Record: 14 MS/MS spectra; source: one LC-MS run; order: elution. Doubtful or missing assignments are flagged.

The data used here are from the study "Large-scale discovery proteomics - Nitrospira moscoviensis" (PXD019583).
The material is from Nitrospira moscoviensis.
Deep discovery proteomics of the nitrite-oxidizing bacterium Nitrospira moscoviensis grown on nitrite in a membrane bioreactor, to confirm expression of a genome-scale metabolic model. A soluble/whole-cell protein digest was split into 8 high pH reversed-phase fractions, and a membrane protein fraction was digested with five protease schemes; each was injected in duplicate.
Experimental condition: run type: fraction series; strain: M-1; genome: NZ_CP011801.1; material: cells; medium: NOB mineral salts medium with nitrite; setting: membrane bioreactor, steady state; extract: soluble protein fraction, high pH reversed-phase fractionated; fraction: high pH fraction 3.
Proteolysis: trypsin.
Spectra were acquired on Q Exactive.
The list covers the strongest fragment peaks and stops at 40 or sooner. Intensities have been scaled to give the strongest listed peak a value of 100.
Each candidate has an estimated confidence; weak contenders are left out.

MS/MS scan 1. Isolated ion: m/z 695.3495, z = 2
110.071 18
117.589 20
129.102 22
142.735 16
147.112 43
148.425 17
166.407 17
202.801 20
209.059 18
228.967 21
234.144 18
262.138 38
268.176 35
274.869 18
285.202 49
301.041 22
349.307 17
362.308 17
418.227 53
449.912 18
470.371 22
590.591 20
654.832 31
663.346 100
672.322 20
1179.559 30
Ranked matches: {"KRPPMAM[Oxidation]VNSDK": "tentative", "KRPPM[Oxidation]AMVNSDK": "doubtful"}
Source protein: Isocitrate dehydrogenase [NADP] (idh, A0A0K2G8E9); Organism: Nitrospira moscoviensis
Peak identities (first sequence):
129.10,y1-H2O
147.11,y1
262.14,y2
268.18,b2-NH3
285.20,b2

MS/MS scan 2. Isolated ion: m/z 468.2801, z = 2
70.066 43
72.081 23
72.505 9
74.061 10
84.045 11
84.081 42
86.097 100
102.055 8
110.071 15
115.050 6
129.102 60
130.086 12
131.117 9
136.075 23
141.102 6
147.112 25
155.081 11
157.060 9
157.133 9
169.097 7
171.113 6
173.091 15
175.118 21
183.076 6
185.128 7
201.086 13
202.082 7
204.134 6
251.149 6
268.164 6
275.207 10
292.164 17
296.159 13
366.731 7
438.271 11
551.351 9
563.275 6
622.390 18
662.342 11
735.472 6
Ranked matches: {"EAIALYKK": "confident"}
Source protein: Uncharacterized protein (NITMOv2_3779, A0A0K2GGT6); Organism: Nitrospira moscoviensis; Stretches of unproven order: E1-A2
Peak identities:
84.05,imm(E-H2O)
84.08,imm(K-NH3)
86.10,imm(L/I)
102.06,a1
129.10,y1-H2O
130.09,y1-NH3
136.08,imm(Y)
147.11,y1
157.13,internal-AI-CO
173.09,a2
183.08,b2-H2O
185.13,internal-AI
201.09,b2
275.21,y2
292.16,internal-YK
296.16,b3-H2O
438.27,y3
551.35,y4
622.39,y5
735.47,y6

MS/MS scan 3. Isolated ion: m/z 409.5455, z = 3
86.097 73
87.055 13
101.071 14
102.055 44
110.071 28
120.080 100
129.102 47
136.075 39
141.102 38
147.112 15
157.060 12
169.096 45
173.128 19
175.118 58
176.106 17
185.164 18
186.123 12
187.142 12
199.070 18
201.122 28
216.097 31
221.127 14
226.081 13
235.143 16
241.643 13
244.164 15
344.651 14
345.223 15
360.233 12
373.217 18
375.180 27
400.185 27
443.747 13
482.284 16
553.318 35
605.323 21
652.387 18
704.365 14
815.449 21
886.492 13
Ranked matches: {"NEPAYVAHVAR": "confident"}
Source protein: Putative deoxyribonuclease YabD (yabD, A0A0K2GG65); Organism: Nitrospira moscoviensis; Stretches of unproven order: N1-P3, V9-A10
Peak identities:
87.06,a1
102.06,imm(E)
110.07,imm(H)
136.08,imm(Y)
175.12,y1
216.10,a2
226.08,b2-H2O
241.64,y4++
345.22,y3
443.75,y8++
482.28,y4
553.32,y5
652.39,y6
815.45,y7
886.49,y8

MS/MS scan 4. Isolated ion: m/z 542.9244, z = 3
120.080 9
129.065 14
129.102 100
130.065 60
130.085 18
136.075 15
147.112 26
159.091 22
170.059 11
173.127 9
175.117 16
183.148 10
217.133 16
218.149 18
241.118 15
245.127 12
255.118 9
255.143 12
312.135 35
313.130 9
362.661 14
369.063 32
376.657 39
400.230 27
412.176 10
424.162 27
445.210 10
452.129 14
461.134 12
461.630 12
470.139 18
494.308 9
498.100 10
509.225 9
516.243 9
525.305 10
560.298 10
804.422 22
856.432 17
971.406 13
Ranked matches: {"HAYHNEAPFAEAAAK": "confident"}
Source protein: asparagine synthase (glutamine-hydrolyzing) (NITMOv2_3397, A0A0K2GG08); Organism: Nitrospira moscoviensis; Stretches of unproven order: H1-H4, P8-F9, A10-A13
Peak identities:
120.08,imm(F)
129.10,y1-H2O
130.09,y1-NH3
136.08,imm(Y)
147.11,y1
218.15,y2
255.12,b4++
312.14,b5++
376.66,b6++
412.18,b7++
509.23,b4
516.24,internal-PFAEA
560.30,y6
804.42,y8

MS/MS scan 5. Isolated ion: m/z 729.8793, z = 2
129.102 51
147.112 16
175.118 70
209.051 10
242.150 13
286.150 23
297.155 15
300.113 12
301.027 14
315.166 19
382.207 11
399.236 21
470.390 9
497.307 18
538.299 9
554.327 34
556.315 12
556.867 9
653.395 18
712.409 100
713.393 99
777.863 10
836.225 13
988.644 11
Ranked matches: {"KADEAYQVGPGPVK": "fairly confident"}
Source protein: Pyruvate carboxylase, subunit A (pycA, A0A0K2GAB2); Organism: Nitrospira moscoviensis; Stretches of unproven order: K1-D3, E4-Q7, P10-V13
Peak identities:
129.10,y1-H2O
147.11,y1
297.16,b3-H2O
315.17,b3
497.31,y5
554.33,y6
653.40,y7

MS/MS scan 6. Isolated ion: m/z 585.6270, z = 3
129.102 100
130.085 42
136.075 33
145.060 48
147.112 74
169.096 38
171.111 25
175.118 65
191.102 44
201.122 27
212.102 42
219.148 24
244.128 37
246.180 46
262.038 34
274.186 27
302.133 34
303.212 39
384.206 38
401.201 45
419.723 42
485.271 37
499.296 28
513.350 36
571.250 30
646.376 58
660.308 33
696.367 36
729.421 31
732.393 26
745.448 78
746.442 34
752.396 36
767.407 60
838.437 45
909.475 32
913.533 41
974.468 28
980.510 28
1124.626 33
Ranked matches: {"SGTTM[Oxidation]HPNPAVTEAVVK": "fairly confident"}
Source protein: ferredoxin:thioredoxin reductase (NITMOv2_4069, A0A0K2GHM2); Organism: Nitrospira moscoviensis; Stretches of unproven order: S1-G2, T3-H6, P7-N8, P9-A10, T12-V15
Peak identities:
129.10,y1-H2O
130.09,y1-NH3
145.06,b2
147.11,y1
246.18,y2
302.13,internal-TEA
401.20,internal-AVTE
646.38,y6
745.45,y7
913.53,y9
1124.63,y11

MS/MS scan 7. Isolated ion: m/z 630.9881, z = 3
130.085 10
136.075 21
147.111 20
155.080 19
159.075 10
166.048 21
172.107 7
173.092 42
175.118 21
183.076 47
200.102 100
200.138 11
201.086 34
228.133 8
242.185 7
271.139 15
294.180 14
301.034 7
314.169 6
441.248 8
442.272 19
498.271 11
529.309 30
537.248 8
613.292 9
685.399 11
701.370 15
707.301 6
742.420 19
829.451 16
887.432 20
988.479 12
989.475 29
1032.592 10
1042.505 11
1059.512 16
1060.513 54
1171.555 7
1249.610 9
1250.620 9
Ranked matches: {"AEAELKYEQSGGVSPVAR": "fairly confident"}
Source protein: Putative Peptidase M22 (NITMOv2_1467, A0A0K2GAI9); Organism: Nitrospira moscoviensis; Stretches of unproven order: A1-E2, A3-K6, Y7-Q9, G12-V13, P15-A17
Peak identities:
136.08,imm(Y)
173.09,a2
175.12,y1
183.08,b2-H2O
201.09,b2
314.17,internal-AEL
442.27,y4
529.31,y5
685.40,y7
742.42,y8
829.45,y9
1249.61,y12
1250.62,y12 isotope

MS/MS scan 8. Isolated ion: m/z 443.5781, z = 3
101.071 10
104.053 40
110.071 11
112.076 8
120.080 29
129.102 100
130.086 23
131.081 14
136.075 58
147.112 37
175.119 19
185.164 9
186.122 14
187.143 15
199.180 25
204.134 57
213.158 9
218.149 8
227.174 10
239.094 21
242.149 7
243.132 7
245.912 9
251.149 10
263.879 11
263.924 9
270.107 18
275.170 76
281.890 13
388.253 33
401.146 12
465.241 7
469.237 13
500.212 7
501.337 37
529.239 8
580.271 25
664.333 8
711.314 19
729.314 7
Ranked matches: {"EAKPGDMVLIAGK": "confident"}
Source protein: UDP-N-acetylmuramoyl-L-alanyl-D-glutamate--2,6-diaminopimelate ligase (murE, A0A0K2G7X0); Organism: Nitrospira moscoviensis; Stretches of unproven order: E1-M7
Peak identities:
104.05,imm(M)
129.10,y1-H2O
130.09,y1-NH3
147.11,y1
185.16,internal-VL-CO
186.12,y2-H2O
199.18,internal-LI-CO
204.13,y2
213.16,internal-VL
227.17,internal-LI
242.15,internal-IAG
270.11,internal-PGD
275.17,y3
388.25,y4
401.15,internal-PGDM
465.24,b5-H2O
500.21,internal-PGDMV
501.34,y5
580.27,b6-H2O
711.31,b7-H2O
729.31,b7

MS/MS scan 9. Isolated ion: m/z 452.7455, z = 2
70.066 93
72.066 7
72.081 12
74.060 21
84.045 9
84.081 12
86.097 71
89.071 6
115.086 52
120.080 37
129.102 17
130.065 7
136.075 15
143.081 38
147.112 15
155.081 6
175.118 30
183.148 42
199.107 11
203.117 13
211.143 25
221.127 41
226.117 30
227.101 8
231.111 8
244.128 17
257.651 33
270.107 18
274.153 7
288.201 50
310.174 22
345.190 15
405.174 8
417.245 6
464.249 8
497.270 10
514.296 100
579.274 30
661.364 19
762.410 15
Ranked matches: {"AATFPELR": "confident"}
Source protein: Uncharacterized protein (NITMOv2_4591, A0A0K2GJ39); Organism: Nitrospira moscoviensis; Stretches of unproven order: none
Peak identities:
70.07,imm(P)
74.06,imm(T)
84.05,imm(E-H2O)
86.10,imm(L/I)
115.09,a2
120.08,imm(F)
143.08,b2
175.12,y1
199.11,internal-PE-CO
226.12,b3-H2O
227.10,internal-PE
244.13,b3
257.65,y4++
288.20,y2
417.25,y3
497.27,y4-NH3
514.30,y4
661.36,y5
762.41,y6

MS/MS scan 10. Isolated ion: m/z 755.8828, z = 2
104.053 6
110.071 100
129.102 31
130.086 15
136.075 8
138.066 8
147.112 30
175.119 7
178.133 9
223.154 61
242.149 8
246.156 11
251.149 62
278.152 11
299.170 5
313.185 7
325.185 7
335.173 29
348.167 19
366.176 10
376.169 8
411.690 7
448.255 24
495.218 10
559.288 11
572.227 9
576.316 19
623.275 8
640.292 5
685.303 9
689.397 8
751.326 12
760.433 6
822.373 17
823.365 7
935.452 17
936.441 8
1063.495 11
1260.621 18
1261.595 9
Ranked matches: {"HLDEQQAIQIGMK": "confident"}
Source protein: Phosphomethylpyrimidine synthase (thiC, A0A0K2G9W3); Organism: Nitrospira moscoviensis; Stretches of unproven order: H1-L2
Peak identities:
104.05,imm(M)
110.07,imm(H)
129.10,y1-H2O
130.09,y1-NH3
147.11,y1
223.15,a2
242.15,internal-IQ
251.15,b2
278.15,y2
299.17,internal-QIG
313.19,internal-QAI
335.17,y3
348.17,b3-H2O
366.18,b3
376.17,b6++
411.69,b7++
448.26,y4
495.22,b4
559.29,y5-NH3
576.32,y5
623.28,b5
689.40,y6
751.33,b6
760.43,y7
822.37,b7
935.45,b8
1260.62,y11

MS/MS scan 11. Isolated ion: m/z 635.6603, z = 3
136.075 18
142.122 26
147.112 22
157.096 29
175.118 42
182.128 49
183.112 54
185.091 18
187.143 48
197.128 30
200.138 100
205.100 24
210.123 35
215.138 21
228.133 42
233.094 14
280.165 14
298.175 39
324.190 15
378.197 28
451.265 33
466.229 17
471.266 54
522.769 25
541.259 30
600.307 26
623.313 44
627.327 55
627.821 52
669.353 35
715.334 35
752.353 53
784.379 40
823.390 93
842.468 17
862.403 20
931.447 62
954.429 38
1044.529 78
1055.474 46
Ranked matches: {"QVKAEVISSTFDEPAQR": "fairly confident"}
Source protein: Transcription termination factor Rho (rho, A0A0K2G8R5); Organism: Nitrospira moscoviensis; Stretches of unproven order: Q1-V2, K3-T10, P14-Q16
Peak identities:
175.12,y1
200.14,a2
210.12,b2-H2O
228.13,b2
471.27,y4
600.31,y5
715.33,y6
862.40,y7
Likely interfering peptide: LTTMAEGDIYR (2+), giving b2 215.14, y3 451.27, y5 623.31, y6 752.35, y7 823.39, y8 954.43, y9 1055.47

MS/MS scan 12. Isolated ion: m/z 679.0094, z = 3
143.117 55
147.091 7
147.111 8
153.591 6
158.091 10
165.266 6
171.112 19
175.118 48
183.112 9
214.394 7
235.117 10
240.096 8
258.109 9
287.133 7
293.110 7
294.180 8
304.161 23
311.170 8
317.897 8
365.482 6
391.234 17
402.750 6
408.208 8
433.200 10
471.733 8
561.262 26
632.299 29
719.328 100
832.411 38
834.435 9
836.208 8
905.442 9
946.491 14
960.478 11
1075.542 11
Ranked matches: {"GLGTAPHAAGIEQLSAQEER": "fairly confident"}
Source protein: Transcriptional regulatory protein DevR (DosR) (devR, A0A0K2G6X7); Organism: Nitrospira moscoviensis; Stretches of unproven order: G1-L2, G3-I11
Peak identities:
143.12,a2
158.09,y1-NH3
171.11,b2
175.12,y1
235.12,internal-PH
240.10,internal-EQ-H2O
258.11,internal-EQ
287.13,y2-NH3
304.16,y2
311.17,b4-H2O
408.21,b10-H2O++
433.20,y3
471.73,y8-H2O++
561.26,y4
632.30,y5
719.33,y6
832.41,y7
946.49,b11
960.48,y8
1075.54,b12

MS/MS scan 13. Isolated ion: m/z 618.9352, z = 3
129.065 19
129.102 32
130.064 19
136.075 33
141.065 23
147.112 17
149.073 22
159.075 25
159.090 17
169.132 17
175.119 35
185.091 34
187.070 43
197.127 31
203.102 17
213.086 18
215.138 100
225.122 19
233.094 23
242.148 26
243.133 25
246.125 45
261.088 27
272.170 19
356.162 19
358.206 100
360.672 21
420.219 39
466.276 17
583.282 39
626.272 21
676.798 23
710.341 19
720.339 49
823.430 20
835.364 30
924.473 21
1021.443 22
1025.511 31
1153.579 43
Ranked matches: {"ELMETTEWDHYGTSR": "confident"}
Source protein: Radical SAM protein (NITMOv2_0728, A0A0K2G8I2); Organism: Nitrospira moscoviensis; Stretches of unproven order: E1-L2, M3-E4, T6-E7, G12-S14
Peak identities:
136.08,imm(Y)
141.07,internal-GT-H2O
159.08,internal-GT
159.09,imm(W)
175.12,y1
185.09,internal-TT-H2O
203.10,internal-TT
215.14,a2
225.12,b2-H2O
233.09,internal-ME-CO
243.13,b2
261.09,internal-ME
356.16,b3-H2O
360.67,y6++
420.22,y4
583.28,y5
626.27,y10++
676.80,y11++
720.34,y6
835.36,y7
1021.44,y8

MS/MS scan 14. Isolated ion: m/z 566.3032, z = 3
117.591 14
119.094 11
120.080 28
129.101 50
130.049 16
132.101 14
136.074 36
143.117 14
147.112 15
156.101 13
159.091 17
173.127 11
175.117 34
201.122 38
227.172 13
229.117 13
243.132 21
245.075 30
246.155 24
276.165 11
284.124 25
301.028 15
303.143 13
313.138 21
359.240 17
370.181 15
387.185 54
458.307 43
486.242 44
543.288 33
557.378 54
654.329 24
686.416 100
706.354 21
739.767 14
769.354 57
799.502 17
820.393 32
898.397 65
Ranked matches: {"NRGASPADEIEVVLAR": "confident"}
Source protein: Uncharacterized protein (NITMOv2_2380, A0A0K2GCV9); Organism: Nitrospira moscoviensis; Stretches of unproven order: N1-S5, P6-A7
Peak identities:
175.12,y1
201.12,internal-EV-CO
229.12,internal-EV
243.13,internal-EI
245.08,internal-DE
246.16,y2
284.12,internal-PAD
359.24,y3
458.31,y4
486.24,b5
557.38,y5
654.33,b7
686.42,y6
769.35,b8
799.50,y7
898.40,b9